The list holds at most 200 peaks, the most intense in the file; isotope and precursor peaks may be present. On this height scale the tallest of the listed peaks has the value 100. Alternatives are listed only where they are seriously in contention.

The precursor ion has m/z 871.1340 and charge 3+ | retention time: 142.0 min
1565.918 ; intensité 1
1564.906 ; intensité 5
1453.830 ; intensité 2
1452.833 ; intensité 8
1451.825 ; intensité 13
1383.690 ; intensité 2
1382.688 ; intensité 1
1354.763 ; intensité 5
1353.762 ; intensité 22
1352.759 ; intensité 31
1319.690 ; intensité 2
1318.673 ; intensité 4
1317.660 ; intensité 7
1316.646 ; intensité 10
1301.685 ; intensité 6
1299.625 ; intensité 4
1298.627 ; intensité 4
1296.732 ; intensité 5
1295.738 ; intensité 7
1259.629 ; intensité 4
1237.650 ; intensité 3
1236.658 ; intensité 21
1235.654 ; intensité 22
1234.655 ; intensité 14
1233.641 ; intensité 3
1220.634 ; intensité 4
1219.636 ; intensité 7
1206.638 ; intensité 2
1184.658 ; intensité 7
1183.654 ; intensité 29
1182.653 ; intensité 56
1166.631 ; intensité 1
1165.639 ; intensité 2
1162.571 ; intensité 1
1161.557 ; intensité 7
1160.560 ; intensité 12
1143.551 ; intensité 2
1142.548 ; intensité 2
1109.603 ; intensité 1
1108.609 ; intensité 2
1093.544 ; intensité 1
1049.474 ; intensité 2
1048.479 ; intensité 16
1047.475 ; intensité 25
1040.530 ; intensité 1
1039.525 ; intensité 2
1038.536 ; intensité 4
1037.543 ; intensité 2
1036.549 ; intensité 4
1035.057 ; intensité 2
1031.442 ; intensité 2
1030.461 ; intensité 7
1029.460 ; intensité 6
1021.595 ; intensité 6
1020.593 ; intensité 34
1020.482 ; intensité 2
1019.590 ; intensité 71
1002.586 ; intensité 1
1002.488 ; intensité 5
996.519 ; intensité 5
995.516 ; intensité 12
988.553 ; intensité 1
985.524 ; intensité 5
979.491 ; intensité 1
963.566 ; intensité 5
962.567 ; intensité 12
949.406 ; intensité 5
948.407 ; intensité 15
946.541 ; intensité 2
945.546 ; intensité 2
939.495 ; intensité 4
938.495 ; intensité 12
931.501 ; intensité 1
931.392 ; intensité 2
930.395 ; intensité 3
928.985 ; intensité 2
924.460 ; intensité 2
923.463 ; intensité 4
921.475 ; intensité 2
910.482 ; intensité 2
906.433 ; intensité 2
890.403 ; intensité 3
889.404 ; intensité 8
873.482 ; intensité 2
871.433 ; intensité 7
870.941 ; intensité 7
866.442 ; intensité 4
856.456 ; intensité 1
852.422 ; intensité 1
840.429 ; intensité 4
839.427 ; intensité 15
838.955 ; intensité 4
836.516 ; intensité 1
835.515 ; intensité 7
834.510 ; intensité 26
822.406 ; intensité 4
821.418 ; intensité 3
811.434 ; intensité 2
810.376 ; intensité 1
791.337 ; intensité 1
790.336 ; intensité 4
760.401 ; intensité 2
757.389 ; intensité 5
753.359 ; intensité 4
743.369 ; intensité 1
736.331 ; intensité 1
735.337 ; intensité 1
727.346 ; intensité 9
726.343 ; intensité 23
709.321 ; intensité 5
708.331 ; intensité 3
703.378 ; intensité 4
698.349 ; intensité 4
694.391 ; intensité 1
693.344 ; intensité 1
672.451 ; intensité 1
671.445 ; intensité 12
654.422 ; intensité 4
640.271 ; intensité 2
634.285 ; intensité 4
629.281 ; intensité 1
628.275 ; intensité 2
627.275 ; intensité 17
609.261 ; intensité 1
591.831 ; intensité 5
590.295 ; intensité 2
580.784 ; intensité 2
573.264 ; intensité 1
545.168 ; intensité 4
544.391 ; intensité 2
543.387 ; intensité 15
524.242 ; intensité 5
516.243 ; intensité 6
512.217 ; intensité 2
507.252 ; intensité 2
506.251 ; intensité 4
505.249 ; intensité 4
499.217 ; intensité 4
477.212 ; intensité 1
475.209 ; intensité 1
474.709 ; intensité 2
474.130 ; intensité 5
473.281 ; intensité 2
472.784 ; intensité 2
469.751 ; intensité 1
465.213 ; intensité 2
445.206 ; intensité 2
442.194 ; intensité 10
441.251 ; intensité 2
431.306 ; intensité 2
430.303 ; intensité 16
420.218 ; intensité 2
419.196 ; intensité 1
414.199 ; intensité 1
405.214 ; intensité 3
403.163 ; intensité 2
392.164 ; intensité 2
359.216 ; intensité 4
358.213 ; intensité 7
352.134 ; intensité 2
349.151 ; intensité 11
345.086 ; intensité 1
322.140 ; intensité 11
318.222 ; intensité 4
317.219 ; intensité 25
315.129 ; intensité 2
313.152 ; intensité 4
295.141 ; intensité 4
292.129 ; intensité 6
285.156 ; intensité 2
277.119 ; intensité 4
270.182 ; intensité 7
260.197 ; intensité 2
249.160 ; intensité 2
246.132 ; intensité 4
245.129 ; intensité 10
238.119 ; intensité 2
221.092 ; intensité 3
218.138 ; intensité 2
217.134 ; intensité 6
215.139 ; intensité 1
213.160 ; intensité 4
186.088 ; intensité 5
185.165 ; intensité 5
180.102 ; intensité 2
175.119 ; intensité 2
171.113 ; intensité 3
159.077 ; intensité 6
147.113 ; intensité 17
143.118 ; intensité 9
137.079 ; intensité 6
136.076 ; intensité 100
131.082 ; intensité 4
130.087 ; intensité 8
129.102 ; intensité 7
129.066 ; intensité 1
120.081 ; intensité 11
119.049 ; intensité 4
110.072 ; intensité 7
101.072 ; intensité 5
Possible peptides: {"SAYPSQEGQVLVGIYGQYQLLGIK": "99%"}
Precursor error: +4.1 ppm
Matched intensity: 65%
Backbone bonds with an ion: 19 of 23
Neutral mass: 2610.380 Da
Fragment ions: 101.07 -> immonium Q; 129.10 -> y1-H2O; 130.09 -> y1-NH3; 131.08 -> a2; 136.08 -> immonium Y; 137.08 -> immonium Y 13C; 143.12 -> GI-CO internal; 147.11 -> y1; 159.08 -> b2; 171.11 -> GI internal; 185.17 -> VL-CO internal; 186.09 -> GQ internal; 213.16 -> VL internal; 221.09 -> YG internal; 260.20 -> y2; 270.18 -> LVG internal; 285.16 -> GQV internal; 292.13 -> QY internal; 295.14 -> PSQ-H2O internal; 313.15 -> PSQ internal; 315.13 -> QEG internal; 317.22 -> y3; 318.22 -> y3 13C; 322.14 -> b3; 349.15 -> YGQ internal; 405.21 -> YQL internal; 414.20 -> EGQV internal; 419.20 -> b4; 430.30 -> y4; 431.31 -> y4 13C; 442.19 -> PSQE internal; 477.21 -> GQYQ internal; 499.22 -> PSQEG internal; 512.22 -> YGQY internal; 543.39 -> y5; 544.39 -> y5 13C; 591.83 -> y10(2+); 627.28 -> PSQEGQ internal; 628.28 -> PSQEGQ internal 13C; 629.28 -> PSQEGQ internal 13C2; 634.29 -> b6; 654.42 -> y6-NH3; 671.45 -> y6; 672.45 -> y6 13C; 834.51 -> y7; 835.52 -> y7 13C; 836.52 -> y7 13C2; 930.40 -> b9-H2O; 931.39 -> b9-H2O 13C; 945.55 -> y8-NH3; 946.54 -> y8-NH3 13C; 948.41 -> b9; 949.41 -> b9 13C; 962.57 -> y8; 963.57 -> y8 13C; 1019.59 -> y9; 1020.59 -> y9 13C; 1021.60 -> y9 13C2; 1029.46 -> b10-H2O; 1030.46 -> b10-H2O 13C; 1047.48 -> b10; 1048.48 -> b10 13C; 1049.47 -> b10 13C2; 1142.55 -> b11-H2O; 1143.55 -> b11-H2O 13C; 1160.56 -> b11; 1161.56 -> b11 13C; 1182.65 -> y10; 1183.65 -> y10 13C; 1184.66 -> y10 13C2; 1259.63 -> b12; 1295.74 -> y11; 1296.73 -> y11 13C; 1299.63 -> b13-NH3; 1316.65 -> b13; 1317.66 -> b13 13C; 1318.67 -> b13 13C2; 1352.76 -> y12; 1353.76 -> y12 13C; 1354.76 -> y12 13C2; 1451.83 -> y13; 1452.83 -> y13 13C; 1453.83 -> y13 13C2; 1564.91 -> y14; 1565.92 -> y14 13C

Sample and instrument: Organism of origin: Homo sapiens. Sample details: material: stimulated saliva; extract: LysC and trypsin digest; method: nano-LC C18 reversed phase, Q Exactive HF, top12 DDA HCD. The spectra were recorded with HCD fragmentation.